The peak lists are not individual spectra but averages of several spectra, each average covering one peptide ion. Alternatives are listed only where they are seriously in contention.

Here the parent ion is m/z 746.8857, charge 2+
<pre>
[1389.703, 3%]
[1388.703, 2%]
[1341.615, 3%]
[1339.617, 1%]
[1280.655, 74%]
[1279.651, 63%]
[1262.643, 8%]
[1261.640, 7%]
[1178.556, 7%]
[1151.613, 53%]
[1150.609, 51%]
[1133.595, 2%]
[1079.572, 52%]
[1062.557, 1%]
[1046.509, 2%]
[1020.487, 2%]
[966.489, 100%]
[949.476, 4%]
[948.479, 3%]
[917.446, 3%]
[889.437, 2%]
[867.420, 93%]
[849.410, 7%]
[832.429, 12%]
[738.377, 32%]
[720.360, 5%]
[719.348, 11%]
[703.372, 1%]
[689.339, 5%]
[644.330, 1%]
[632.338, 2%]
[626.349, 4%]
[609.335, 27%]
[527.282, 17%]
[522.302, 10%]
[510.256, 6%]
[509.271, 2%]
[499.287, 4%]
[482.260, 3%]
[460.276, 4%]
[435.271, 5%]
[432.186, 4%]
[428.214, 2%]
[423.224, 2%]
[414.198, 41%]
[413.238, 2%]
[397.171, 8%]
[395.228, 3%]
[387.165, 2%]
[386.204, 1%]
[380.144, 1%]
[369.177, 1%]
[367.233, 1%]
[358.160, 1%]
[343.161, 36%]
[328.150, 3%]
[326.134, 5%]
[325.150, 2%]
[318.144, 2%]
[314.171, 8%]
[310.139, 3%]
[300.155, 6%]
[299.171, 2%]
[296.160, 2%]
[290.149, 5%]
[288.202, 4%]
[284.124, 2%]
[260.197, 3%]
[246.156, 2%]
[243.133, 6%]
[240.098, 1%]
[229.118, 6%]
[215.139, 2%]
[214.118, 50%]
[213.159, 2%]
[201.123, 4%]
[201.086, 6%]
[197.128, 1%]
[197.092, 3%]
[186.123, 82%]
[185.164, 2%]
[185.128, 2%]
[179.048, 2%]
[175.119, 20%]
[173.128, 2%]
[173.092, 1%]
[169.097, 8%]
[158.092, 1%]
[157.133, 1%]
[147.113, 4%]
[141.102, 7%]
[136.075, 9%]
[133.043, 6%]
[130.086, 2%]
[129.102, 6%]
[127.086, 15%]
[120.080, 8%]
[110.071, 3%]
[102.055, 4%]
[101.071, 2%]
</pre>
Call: NVEALVEESSFLR - very high
Modifications: none
Elemental formula: C65H105N17O23
Matched intensity: 83%
Taxon: Homo sapiens
Peak identities:
102.055 Imm-E
120.080 Imm-F
157.133 internal AL-CO
158.092 y1-NH3+
173.092 internal EA-CO
175.119 y1+
185.128 internal AL
185.164 internal LV-CO
186.123 a2+
197.092 b2-NH3+
201.086 internal EA
201.123 internal VE-CO
213.159 internal LV
214.118 b2+
229.118 internal VE
288.202 y2+
296.160 internal EAL-H2O
300.155 internal VEA
314.171 internal EAL
325.150 b3-H2O+
326.134 b3-NH3+
343.161 b3+
358.160 internal VEE
386.204 a4+
397.171 b4-NH3+
413.238 internal VEAL
414.198 b4+
435.271 y3+
499.287 a5+
509.271 b5-H2O+
510.256 b5-NH3+
522.302 y4+
527.282 b5+
609.335 y5+
626.349 b6+
720.360 y6-H2O+
738.377 y6+
849.410 y7-H2O+
867.420 y7+
948.479 y8-H2O+
966.489 y8+
1079.572 y9+
1150.609 y10+
1151.613 y10+ M+1
1261.640 y11-H2O+
1262.643 y11-H2O+ M+1
1279.651 y11+
1280.655 y11+ M+1

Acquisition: Sample origin: Homo sapiens. Note that fragmentation was by HCD.